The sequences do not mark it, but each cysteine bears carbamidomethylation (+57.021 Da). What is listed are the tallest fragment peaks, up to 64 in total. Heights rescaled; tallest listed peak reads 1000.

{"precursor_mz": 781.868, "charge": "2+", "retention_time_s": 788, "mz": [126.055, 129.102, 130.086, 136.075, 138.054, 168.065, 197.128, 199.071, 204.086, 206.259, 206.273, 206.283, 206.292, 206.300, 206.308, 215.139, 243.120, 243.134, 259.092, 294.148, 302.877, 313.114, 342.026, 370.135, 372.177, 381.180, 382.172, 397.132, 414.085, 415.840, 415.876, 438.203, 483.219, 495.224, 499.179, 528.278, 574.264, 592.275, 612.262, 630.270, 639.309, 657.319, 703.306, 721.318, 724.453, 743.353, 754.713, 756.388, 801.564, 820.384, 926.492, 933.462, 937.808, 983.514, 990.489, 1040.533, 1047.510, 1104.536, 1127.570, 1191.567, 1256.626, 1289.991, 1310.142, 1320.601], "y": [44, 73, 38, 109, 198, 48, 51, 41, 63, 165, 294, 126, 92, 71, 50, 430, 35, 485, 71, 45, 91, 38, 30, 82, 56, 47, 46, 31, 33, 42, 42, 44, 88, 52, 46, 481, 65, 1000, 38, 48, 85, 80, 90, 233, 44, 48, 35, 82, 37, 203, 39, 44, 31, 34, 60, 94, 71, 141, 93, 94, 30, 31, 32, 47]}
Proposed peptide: LEESGGGLVQ[+0.9840]PGGSM[+15.9949]K - medium; or IEESGGGLVQ[+0.9840]PGGSM[+15.9949]K - very low
The sequence fits with Ile and with Leu.
Assigned peaks (best match): y6 at 592.28; b2 at 243.13; y6-CH4SO at 528.28; a2 at 215.14; y7 at 721.32; y8 at 820.38; y12 at 1104.54; y13 at 1191.57; y12-CH4SO at 1040.53; y13-CH4SO at 1127.57; y7-H2O at 703.31; y8-CH4SO at 756.39; y7-CH4SO at 657.32; y1-H2O at 129.10; internal EE at 259.09; y11 at 1047.51; y6-H2O at 574.26; y10 at 990.49; b3 at 372.18; y5 at 495.22; b8 at 743.35; b7 at 630.27; y14 at 1320.60; y3 at 381.18; y2 at 294.15; y4 at 438.20; y9 at 933.46; y10-CH4SO at 926.49; y1-NH3 at 130.09; b7-H2O at 612.26; y11-CH4SO at 983.51

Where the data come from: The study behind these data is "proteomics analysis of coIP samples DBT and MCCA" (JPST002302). The sample was sourced from Mus musculus. The sample: genotype: wild type; treatment: IgG control pull-down. The protein sample was treated with trypsin for digestion. Setup: Q Exactive, HCD.